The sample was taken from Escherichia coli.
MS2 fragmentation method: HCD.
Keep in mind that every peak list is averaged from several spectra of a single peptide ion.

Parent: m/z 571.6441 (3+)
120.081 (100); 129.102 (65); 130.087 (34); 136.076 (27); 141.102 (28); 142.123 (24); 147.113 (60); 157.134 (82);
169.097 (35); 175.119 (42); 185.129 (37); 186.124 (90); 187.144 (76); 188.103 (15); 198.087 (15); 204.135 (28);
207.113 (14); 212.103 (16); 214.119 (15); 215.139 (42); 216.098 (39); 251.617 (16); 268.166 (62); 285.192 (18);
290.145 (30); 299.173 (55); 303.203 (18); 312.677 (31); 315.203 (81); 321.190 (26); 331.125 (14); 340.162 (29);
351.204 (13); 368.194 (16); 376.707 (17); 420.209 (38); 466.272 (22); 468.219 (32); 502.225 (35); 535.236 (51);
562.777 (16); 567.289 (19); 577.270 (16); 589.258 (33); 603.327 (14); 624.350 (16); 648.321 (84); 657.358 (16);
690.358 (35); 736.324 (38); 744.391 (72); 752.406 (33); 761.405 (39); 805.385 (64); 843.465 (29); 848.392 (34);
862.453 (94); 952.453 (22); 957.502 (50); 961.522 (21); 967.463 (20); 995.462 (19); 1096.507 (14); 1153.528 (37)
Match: VK[Carbamidomethyl]PNQQVTIIDSEGK
Reliability: 0.60
Not ruled out: [Carbamidomethyl]-VKPNQQVTIIDSEGK (confidence 0.40)
Positional isomers that this scan does not fully resolve.
From protein: Large ribosomal subunit assembly factor BipA (bipA, P0DTT0); Protein positions: 231-245
Fragment assignments for the leading candidate:
129.102  y1-H2O
130.087  y1-NH3
147.113  y1
186.124  y2-H2O
204.135  y2
268.166  b2-NH3
285.192  b2
312.677  b5²⁺
340.162  int(PNQ)
368.194  b6-NH3²⁺
376.707  b6²⁺
420.209  y4
468.219  int(PNQQ)
535.236  y5
567.289  int(PNQQV)
624.350  b5
648.321  y6
752.406  b6
761.405  y7
862.453  y8
961.522  y9